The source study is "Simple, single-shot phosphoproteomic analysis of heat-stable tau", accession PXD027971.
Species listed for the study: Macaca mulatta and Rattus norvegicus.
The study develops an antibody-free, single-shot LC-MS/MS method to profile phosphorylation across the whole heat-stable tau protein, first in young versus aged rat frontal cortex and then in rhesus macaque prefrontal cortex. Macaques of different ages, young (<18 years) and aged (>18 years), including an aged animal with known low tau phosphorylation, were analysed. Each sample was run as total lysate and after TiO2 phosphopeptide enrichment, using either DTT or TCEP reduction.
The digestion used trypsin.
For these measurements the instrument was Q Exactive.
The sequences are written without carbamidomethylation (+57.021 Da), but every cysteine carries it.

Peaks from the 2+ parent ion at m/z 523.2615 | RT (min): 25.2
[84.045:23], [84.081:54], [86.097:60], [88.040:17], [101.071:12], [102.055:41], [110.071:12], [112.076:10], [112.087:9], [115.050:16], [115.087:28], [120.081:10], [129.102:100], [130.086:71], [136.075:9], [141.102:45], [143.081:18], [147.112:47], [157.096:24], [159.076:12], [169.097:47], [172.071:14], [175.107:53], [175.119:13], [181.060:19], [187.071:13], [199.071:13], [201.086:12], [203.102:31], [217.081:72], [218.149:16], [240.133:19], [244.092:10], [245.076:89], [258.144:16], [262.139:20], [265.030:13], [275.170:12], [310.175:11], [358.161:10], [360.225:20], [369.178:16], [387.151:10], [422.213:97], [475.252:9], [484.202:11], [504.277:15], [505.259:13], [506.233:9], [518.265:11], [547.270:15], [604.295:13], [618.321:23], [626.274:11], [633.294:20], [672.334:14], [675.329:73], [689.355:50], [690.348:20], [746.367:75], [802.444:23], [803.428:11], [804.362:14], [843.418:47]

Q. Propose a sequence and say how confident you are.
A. TTPAAEDAAAK (prob. 99%)

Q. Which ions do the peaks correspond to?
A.
129.10,y1-H2O
422.21,y9++
746.37,y8
675.33,y7
130.09,y1-NH3
84.08,immonium K-NH3
175.11,a2
147.11,y1
843.42,y9
102.06,immonium E
203.10,b2
84.05,immonium E-H2O
360.23,y4
240.13,int. PAA
88.04,immonium D
369.18,int. PAAE
218.15,y2
604.30,y6
484.20,int. PAAED
387.15,int. AAED
475.25,y5

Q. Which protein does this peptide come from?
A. Neuromodulin (EGK_11312, G7MKD0, Macaca mulatta), residues 217 to 227; the same sequence is also encoded elsewhere (other genes: 1).